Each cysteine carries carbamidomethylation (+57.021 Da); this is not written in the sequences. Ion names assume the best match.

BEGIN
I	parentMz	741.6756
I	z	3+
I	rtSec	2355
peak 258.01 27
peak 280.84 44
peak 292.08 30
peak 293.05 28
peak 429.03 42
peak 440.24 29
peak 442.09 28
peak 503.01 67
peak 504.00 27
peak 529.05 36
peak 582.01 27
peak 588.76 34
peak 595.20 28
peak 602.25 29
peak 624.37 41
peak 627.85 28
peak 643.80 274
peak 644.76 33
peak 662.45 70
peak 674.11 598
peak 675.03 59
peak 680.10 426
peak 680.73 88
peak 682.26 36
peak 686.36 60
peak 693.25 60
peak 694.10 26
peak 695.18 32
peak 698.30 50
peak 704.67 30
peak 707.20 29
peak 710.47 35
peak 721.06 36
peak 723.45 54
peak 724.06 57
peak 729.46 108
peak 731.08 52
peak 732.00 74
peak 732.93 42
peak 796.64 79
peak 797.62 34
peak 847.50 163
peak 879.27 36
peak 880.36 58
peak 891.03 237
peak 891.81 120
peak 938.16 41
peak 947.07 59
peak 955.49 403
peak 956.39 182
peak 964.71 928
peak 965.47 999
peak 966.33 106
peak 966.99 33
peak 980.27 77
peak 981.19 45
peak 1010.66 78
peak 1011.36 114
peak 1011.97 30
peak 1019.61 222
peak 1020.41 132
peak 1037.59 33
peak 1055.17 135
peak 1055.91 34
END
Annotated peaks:
mz,ion
442.09,b4
674.11,y11^2+
680.10,y17^3+
847.50,y14^2+
891.03,y15^2+
955.49,y16^2+
1019.61,y17^2+
1055.17,y18^2+
First choice: LAQESTMDTENDKQQLNEK picked at isotope +1
Confidence: 50%
Other candidates: LAQ(+0.98)ESTMDTENDKQQLNEK (prob. 10%); LAQESTMDTEN(+0.98)DKQQLNEK (prob. 10%); LAQESTMDTENDKQ(+0.98)QLNEK (prob. 5%); none of these (prob. 25%)
Measured neutral mass: 2222.005 Da (M+1 peak)

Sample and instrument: Cleavage enzyme: trypsin. Peptides were fragmented with CID. Low-resolution MS/MS; allow 0.5 m/z on fragment masses.